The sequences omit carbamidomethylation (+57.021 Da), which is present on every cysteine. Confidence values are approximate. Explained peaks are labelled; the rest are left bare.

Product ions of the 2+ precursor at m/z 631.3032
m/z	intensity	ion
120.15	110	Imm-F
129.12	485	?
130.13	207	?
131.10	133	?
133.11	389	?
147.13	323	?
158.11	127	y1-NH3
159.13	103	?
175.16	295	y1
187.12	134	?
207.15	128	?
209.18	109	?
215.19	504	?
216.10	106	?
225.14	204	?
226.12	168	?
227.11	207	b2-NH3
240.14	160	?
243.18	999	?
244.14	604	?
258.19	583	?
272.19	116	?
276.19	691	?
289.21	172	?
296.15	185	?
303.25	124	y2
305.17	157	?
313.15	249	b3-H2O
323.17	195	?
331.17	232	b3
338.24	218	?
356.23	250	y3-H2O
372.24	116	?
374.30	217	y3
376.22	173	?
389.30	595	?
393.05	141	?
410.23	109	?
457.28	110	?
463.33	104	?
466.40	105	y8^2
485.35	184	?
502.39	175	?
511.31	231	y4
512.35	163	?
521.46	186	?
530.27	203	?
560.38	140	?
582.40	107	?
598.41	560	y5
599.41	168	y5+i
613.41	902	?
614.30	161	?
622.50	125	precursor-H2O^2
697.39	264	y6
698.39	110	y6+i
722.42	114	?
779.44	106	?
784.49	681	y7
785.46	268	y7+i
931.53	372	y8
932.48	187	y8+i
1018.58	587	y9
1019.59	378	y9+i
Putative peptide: DQSFSVSHAQR, high
Molecular formula: C52H80N18O19
Explained intensity: 35%
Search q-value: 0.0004
From protein: Archaic translocase outer mitochondrial membrane 40 (Tb09.211.1240, Q38E31)
Location: 195-205
Species: Trypanosoma brucei
Observed mass: 1260.592 Da

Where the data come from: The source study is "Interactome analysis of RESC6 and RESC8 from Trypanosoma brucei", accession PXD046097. Source organism: Trypanosoma brucei. The sample: strain: procyclic form 29-13; material: mitochondrial extract; extract: streptavidin pulldown of biotinylated proteins; genotype: RESC8-TurboID, RESC14 RNAi. The digestion used trypsin. Acquisition details: instrument Orbitrap Fusion Lumos, fragmentation HCD. Expect fragment mass errors of up to 0.5 m/z.